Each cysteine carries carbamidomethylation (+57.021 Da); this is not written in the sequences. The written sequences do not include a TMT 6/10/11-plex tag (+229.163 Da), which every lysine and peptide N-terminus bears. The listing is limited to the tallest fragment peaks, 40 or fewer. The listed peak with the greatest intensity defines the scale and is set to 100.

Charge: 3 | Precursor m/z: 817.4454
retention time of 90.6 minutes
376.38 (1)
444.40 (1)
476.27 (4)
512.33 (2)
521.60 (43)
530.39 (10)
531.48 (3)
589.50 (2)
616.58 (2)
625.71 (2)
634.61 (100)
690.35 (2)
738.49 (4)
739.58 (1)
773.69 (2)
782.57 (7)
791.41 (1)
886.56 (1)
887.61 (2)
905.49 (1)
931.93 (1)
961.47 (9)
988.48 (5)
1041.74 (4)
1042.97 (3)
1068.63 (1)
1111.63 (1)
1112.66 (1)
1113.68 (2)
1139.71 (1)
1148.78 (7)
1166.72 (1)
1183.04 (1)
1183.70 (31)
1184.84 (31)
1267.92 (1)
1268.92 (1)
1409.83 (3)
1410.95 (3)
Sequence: MDLTTNYDPEPGKPGK (high, 99%)
PTMs: only the fixed ones; Theoretical neutral mass: 2449.3131 Da; Error: +0.5 ppm; Bonds covered: 5 of 15; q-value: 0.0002; Order not fixed by the main ion series: M1-D2, L3-D8, P9-E10, P11-G12, P14-K16
Labelled peaks:
476.27: b2
521.60: y6 2+
530.39: y3
531.48: y3 iso1
634.61: y8 2+
782.57: b12 2+
961.47: b13 2+
988.48: y14 2+
1041.74: y6
1183.70: b8
1409.83: b10

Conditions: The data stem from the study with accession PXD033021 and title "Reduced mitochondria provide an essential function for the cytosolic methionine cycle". The sample was sourced from Paratrimastix pyriformis. Sample conditions: material: cells; tmt channels: differential centrifugation subcellular fractions (LOPIT). Digest: trypsin. Precursors were fragmented using CID; instrument: Orbitrap Fusion. Fragment masses are of low resolution, good to about 0.5 m/z.